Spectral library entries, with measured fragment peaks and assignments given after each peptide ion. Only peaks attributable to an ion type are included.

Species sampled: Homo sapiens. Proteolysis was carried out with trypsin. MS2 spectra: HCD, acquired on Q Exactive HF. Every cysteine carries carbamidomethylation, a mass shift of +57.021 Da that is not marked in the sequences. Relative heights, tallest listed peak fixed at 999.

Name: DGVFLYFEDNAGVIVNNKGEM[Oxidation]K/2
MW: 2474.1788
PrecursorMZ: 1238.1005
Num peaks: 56
261.160 142 FL internal
272.124 999 b3+
294.148 214 y2+
304.165 166 GVF internal
416.215 148 y4-CH4SO+
419.192 810 b4+
424.223 137 FLY internal
480.214 396 y4+
504.283 357 a5+
532.278 600 b5+
608.306 209 y5+
667.346 252 a6+
677.329 115 b6-H2O+
695.342 483 b6+
722.354 265 y6+
772.395 327 y7-CH4SO+
819.367 110 y7-NH3+
836.393 775 y7+
842.412 219 b7+
871.463 329 y8-CH4SO+
890.931 140 y16++
935.461 683 y8+
940.463 134 y17-CH4SO++
971.452 133 b8+
972.462 269 y17++
984.552 360 y9-CH4SO+
1029.004 196 y18++
1048.546 788 y9+
1070.545 110 y19-CH4SO++
1102.540 205 y19++
1140.641 408 y11-CH4SO+
1147.616 165 y10+
1204.636 735 y11+
1206.104 715 prec-CH4SO++
1211.670 192 y12-CH4SO+
1229.099 168 prec-H2O++
1229.592 318 prec-NH3++
1271.561 407 b11+
1275.674 357 y12+
1325.722 279 y13-CH4SO+
1328.593 130 b12+
1389.720 483 y13+
1427.655 150 b13+
1440.744 276 y14-CH4SO+
1487.713 186 y14-NH3+
1504.748 503 y14+
1569.789 324 y15-CH4SO+
1616.762 166 y15-NH3+
1633.791 557 y15+
1716.861 547 y16-CH4SO+
1763.832 265 y16-NH3+
1780.862 910 y16+
1879.929 427 y17-CH4SO+
1926.897 173 y17-NH3+
1943.928 740 y17+
2056.994 146 y18+
Chance of being right: 0.99

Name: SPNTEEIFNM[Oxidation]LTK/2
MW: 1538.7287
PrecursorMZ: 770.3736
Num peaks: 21
120.081 839 Imm-F
129.103 999 y1-H2O+
130.086 342 y1-NH3+
147.113 554 y1+
157.097 591 a2+
185.092 526 b2+
248.161 326 y2+
382.172 244 b4-H2O+
400.184 305 b4+
529.225 260 b5+
622.324 333 y5+
658.270 264 b6+
705.391 332 y6-CH4SO+
718.351 364 y12-NH3++
726.852 277 y12++
761.867 276 prec-NH3++
882.479 523 y7+
1011.526 745 y8+
1140.569 589 y9+
1241.614 519 y10+
1355.644 380 y11+
Chance of being right: 0.99

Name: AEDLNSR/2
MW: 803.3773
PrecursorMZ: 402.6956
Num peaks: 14
84.045 197 Imm-E-H2O
86.097 999 Imm-L/I
88.040 68 Imm-D
102.055 223 Imm-E
112.087 92 Imm-R-NH3
158.092 114 y1-NH3+
173.092 363 a2+
175.119 972 y1+
201.087 160 b2+
262.153 59 y2+
359.167 53 y3-NH3+
376.194 124 y3+
489.279 125 y4+
604.305 513 y5+
Chance of being right: 0.98

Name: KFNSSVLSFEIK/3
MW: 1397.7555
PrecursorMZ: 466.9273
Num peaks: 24
102.055 98 Imm-E
120.081 854 Imm-F
129.102 589 y1-H2O+
130.086 152 y1-NH3+
147.113 338 y1+
173.129 118 LS-CO internal
183.113 84 LS-H2O internal
201.124 135 LS internal
207.113 201 SF-CO internal
235.107 221 SF internal
260.198 438 y2+
277.119 131 FE internal
364.151 372 SFE internal
371.231 161 y3-H2O+
389.241 140 y3+
459.234 140 b4-H2O+
536.310 287 y4+
564.279 345 b5+
623.340 999 y5+
635.355 120 a6+
645.335 187 b6-H2O+
663.347 562 b6+
736.424 561 y6+
835.491 74 y7+
Chance of being right: 0.99

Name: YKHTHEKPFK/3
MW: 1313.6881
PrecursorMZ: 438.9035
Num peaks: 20
101.108 33 Imm-K
102.055 76 Imm-E
110.072 240 Imm-H
129.102 999 y1-H2O+
130.087 150 y1-NH3+
136.076 306 Imm-Y
147.113 244 y1+
275.139 34 b2-NH3+
292.167 33 b2+
294.181 32 y2+
391.235 82 y3+
429.226 69 b3+
432.899 39 prec-H2O+++
433.230 42 prec-NH3+++
443.744 40 y7++
503.269 141 y8-H2O++
512.273 142 y8++
576.319 62 y9++
785.433 33 y6+
886.479 32 y7+
Chance of being right: 0.99

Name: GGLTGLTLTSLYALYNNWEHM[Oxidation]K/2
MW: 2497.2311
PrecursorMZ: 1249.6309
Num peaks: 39
215.139 145 LT internal
228.134 213 b3+
272.162 174 GLT internal
294.148 172 y2+
329.183 219 b4+
367.208 197 y3-CH4SO+
368.192 290 b5-H2O+
386.203 205 b5+
431.205 330 y3+
471.296 429 a6+
481.278 269 b6-H2O+
499.289 385 b6+
560.246 200 y4+
582.328 575 b7-H2O+
600.331 300 b7+
695.410 447 b8-H2O+
746.328 188 y5+
796.463 166 b9-H2O+
860.373 252 y6+
883.484 238 b10-H2O+
974.408 354 y7+
1073.476 484 y8-CH4SO+
1137.476 742 y8+
1186.567 379 y9-CH4SO+
1240.609 139 prec-H2O++
1241.114 255 prec-NH3++
1257.607 531 y10-CH4SO+
1321.603 731 y10+
1420.663 651 y11-CH4SO+
1484.669 999 y11+
1533.752 187 y12-CH4SO+
1597.755 450 y12+
1620.777 505 y13-CH4SO+
1785.834 863 y14+
1834.922 350 y15-CH4SO+
1898.922 267 y15+
1935.955 262 y16-CH4SO+
1936.962 356 y16-CH4SO+ iso1
1999.944 455 y16+
Chance of being right: 0.99